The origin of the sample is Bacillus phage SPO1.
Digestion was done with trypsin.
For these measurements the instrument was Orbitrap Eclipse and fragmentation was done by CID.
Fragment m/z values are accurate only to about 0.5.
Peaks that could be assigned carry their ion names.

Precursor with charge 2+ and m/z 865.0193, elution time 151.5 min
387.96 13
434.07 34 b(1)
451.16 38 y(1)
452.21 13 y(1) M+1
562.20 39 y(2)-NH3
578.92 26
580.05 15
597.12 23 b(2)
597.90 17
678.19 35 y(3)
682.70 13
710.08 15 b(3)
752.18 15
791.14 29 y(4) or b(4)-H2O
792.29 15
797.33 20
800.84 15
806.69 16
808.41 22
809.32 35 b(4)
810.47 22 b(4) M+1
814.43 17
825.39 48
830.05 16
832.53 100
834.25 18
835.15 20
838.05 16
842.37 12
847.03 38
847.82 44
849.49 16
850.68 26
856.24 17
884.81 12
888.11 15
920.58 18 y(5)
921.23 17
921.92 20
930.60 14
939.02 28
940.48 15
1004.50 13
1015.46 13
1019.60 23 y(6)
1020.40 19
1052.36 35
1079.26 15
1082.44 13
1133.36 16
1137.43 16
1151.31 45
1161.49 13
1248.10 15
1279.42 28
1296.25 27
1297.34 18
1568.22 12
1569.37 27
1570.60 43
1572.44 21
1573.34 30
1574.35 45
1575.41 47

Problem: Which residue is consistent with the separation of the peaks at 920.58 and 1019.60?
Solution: The match is valine (V): gap 99.02, residue mass 99.07.

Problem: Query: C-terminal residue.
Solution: Lysine, written K.

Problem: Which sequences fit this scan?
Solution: [TMTpro]-EYIVEIVQK[TMTpro]
Reliability: 0.99
Alternative assignments: none close